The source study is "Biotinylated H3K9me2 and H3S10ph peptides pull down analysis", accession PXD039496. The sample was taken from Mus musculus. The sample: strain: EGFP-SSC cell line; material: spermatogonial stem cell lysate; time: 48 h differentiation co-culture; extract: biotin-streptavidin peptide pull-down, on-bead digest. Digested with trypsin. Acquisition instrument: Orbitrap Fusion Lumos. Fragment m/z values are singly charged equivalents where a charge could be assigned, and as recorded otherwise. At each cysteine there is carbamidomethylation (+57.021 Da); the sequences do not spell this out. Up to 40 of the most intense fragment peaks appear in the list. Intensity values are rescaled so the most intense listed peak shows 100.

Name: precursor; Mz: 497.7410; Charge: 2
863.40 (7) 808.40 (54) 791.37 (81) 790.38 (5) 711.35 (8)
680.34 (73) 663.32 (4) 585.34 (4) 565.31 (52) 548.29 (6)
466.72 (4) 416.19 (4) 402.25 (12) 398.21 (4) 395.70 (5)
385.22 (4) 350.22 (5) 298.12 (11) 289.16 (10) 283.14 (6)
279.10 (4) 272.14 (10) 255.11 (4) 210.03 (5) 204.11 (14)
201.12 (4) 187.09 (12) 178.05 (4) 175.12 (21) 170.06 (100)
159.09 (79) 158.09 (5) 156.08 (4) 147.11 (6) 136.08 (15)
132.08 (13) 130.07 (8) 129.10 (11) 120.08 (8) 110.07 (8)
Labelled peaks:
175.12	y1 +R
289.16	y2 +N
402.25	y3 +L
565.31	y4 +Y
680.34	y5 +D
808.40	y6 +Q
158.09	y1-NH3
272.14	y2-NH3
385.22	y3-NH3
663.32	y5-NH3
790.38	y6-H2O
791.37	y6-NH3
395.70	y6-H2O++
298.12	b2-NH3
279.10	internal-DY
136.08	immonium Y
159.09	immonium W
Best match: WQDYLNR (prob. 0.99)
Elemental formula: C45H63N13O13
Mass error: +0.6 ppm
Intensity explained: 64%
Cleavages seen: 6 of 6
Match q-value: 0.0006
Species: Mus musculus
Observed mass: 993.467 Da